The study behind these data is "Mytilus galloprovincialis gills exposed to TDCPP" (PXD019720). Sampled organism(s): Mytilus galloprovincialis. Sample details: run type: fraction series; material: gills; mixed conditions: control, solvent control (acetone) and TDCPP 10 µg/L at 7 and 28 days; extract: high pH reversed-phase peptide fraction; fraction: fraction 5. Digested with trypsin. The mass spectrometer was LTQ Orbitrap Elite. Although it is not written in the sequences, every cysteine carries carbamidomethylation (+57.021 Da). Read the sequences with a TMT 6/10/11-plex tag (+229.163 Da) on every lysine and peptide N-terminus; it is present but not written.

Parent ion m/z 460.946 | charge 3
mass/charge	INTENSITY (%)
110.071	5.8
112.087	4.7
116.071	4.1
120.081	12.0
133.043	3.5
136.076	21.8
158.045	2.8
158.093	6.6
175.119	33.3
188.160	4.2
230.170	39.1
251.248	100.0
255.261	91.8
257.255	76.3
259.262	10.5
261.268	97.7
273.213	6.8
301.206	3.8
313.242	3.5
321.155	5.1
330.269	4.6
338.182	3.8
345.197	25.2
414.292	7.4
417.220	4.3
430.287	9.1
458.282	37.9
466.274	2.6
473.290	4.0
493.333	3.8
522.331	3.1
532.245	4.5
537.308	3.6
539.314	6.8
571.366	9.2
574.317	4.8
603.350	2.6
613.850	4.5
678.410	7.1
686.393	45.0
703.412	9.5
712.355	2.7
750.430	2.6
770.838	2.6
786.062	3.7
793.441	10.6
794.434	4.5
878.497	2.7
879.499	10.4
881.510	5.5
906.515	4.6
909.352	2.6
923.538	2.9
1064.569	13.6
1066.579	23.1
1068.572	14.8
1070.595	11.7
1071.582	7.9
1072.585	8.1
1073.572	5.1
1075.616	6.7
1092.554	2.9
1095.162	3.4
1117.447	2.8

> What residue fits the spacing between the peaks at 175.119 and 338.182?
The gap amounts to 163.063; the matching residue is tyrosine (Y) at residue mass 163.063.

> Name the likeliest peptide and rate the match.
1. DLIDKYR (0.95)

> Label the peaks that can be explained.
y1 = 175.12; y2 = 338.18; b1 = 345.20; b2 = 458.28; b3 = 571.37; b4 = 686.39; b5++ = 522.33; y1-NH3 = 158.09; y2-NH3 = 321.16; y3-NH3 = 678.41; y4-NH3 = 793.44; a2 = 430.29; immonium R-NH3 = 112.09; immonium Y = 136.08; cleaved tag = 230.17

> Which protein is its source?
Sushi domain-containing protein (MGAL_10B008745, A0A8B6FV33), residues 30 to 36; it is shared, with other genes numbering 4.